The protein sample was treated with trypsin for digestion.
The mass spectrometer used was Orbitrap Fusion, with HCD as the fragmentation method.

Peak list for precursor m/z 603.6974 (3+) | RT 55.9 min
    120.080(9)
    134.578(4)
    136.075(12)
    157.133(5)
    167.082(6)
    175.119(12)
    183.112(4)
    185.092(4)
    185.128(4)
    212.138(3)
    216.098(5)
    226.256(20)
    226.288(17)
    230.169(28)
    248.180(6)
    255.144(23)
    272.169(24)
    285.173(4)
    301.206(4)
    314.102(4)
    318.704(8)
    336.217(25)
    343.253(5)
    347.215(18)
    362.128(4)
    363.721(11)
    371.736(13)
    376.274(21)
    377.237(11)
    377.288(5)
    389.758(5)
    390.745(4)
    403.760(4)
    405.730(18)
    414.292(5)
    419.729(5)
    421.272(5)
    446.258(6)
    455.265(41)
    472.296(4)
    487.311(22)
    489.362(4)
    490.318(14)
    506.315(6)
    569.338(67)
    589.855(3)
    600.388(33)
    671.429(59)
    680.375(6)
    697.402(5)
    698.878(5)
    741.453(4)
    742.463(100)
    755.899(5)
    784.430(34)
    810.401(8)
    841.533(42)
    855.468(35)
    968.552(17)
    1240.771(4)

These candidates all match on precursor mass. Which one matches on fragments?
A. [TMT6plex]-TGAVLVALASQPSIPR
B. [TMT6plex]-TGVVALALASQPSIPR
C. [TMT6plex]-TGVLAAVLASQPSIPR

[TMT6plex]-TGVLAAVLASQPSIPR (C).

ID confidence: 99%
Labelled peaks:
175.12,y1
272.17,y2
472.30,y4
569.34,y5
285.17,y5^2+
697.40,y6
784.43,y7
855.47,y8
968.55,y9
487.31,b3
600.39,b4
671.43,b5
742.46,b6
841.53,b7
1240.77,b11
255.14,y2-NH3
455.27,y4-NH3
680.38,y6-NH3
419.73,y8-NH3^2+
157.13,int(LA-CO)
167.08,int(PS-H2O)
185.09,int(PS)
185.13,int(LA)
216.10,int(SQ)
230.17,tag ion